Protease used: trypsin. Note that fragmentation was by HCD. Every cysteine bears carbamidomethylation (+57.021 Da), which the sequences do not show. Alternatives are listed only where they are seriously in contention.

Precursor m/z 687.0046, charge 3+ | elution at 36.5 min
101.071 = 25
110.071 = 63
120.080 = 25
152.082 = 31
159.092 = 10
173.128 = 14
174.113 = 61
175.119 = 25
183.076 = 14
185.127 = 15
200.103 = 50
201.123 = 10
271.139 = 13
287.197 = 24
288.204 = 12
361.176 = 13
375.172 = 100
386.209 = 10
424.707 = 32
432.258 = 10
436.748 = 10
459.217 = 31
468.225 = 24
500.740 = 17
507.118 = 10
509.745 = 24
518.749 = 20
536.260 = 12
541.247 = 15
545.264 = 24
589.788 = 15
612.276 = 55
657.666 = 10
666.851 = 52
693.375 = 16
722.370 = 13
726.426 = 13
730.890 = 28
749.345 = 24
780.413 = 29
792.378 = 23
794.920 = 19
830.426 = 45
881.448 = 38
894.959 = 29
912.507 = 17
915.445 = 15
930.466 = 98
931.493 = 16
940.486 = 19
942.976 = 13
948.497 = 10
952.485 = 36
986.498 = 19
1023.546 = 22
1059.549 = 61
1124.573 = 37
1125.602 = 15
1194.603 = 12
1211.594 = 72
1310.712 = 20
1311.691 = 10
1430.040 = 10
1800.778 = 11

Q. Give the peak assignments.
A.
- 175.12: y1 +R
- 432.26: y4 +SAV
- 693.38: y6 +NF
- 780.41: y7 +S
- 881.45: y8 +T
- 952.49: y9 +A
- 1124.57: y11 +TA
- 1211.59: y12 +S
- 940.49: y18++
- 541.25: b4
- 612.28: b5 +A
- 749.35: b6 +H
- 375.17: b6++
- 424.71: b7++ +V
- 468.23: b8++ +S
- 518.75: b9++ +T
- 589.79: b11++ +AA
- 459.22: b8-H2O++
- 509.75: b9-H2O++
- 545.26: b10-H2O++
- 152.08: a1
- 110.07: imm(H)
- 120.08: imm(F)

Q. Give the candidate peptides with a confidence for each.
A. [Acetyl]-HFDVAHVSTAATSNFSAVR
Chance of being right: 99%

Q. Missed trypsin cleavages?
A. Missed cleavages: none.

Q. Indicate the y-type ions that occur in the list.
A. y1, y4, y6, y7, y8, y9, y11, y12 and y18.